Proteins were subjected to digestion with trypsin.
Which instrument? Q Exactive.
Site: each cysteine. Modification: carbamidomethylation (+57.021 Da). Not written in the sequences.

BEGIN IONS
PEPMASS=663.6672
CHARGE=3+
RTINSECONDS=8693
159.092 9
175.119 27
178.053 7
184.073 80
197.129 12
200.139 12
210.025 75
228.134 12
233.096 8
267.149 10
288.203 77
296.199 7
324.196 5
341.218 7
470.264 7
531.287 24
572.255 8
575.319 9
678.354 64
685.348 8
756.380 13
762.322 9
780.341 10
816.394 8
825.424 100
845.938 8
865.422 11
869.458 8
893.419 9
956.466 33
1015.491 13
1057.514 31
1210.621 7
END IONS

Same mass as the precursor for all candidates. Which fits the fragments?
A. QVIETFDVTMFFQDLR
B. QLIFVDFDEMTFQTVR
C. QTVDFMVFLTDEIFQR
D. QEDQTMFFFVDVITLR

A - QVIETFDVTMFFQDLR.

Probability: 0.99
Matched peaks: 825.424 [y6], 288.203 [y2], 678.354 [y5], 956.466 [y7], 1057.514 [y8], 175.119 [y1], 531.287 [y4], 228.134 [b2], 200.139 [a2], 233.096 [internal TM], 341.218 [b3], 470.264 [b4]